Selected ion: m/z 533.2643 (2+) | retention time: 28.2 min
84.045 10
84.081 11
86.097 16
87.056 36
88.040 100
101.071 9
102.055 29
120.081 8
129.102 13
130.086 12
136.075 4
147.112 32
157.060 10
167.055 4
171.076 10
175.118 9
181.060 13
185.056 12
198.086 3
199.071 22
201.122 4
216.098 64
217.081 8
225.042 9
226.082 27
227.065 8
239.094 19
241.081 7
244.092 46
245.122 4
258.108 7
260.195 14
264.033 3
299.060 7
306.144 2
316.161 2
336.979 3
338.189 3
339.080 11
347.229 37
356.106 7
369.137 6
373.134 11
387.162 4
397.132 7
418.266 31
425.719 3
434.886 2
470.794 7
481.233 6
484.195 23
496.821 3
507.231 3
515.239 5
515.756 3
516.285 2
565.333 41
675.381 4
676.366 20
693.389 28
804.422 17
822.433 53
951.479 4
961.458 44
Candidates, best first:
  NEEQFASIK (prob. 0.99)
Elemental formula: C46H72N12O17
Monoisotopic mass: 1064.5138 Da
Mass error: +0.2 ppm
Share of listed intensity explained: 61%
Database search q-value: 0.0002
Species: Saccharomyces cerevisiae
Precursor neutral mass: 1064.514 Da
Ion assignments:
y_1: 147.112
y_2: 260.195
y_3: 347.229
y_4: 418.266
y_5: 565.333
y_6: 693.389
y_7: 822.433
y_8: 951.479
b_2: 244.092
b_3: 373.134
y_1-H2O: 129.102
y_1-NH3: 130.086
y_4-NH3²⁺: 201.122
y_6-H2O: 675.381
y_6-NH3: 676.366
y_6-H2O²⁺: 338.189
y_7-H2O: 804.422
b_2-H2O: 226.082
b_2-NH3: 227.065
b_3-NH3: 356.106
a_1: 87.056
a_2: 216.098
internal-EQ: 258.108
internal-FAS: 306.144
imm(E-H2O): 84.045
imm(K-NH3): 84.081
imm(L/I): 86.097
imm(Q): 101.071
imm(E): 102.055
imm(F): 120.081

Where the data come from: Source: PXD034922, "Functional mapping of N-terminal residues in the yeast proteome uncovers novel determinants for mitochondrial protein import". The sample derives from Saccharomyces cerevisiae. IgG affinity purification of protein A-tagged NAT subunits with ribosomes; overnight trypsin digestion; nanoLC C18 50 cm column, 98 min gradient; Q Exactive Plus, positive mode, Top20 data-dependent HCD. Sample conditions: strain: BY4741; material: cells; genotype: MAK3-protein A tagged; treatment: bait Mak3p (NatC); extract: IgG affinity purification of translating ribosomes (sel-TRAP). Digestion: trypsin. Fragmentation was done with HCD.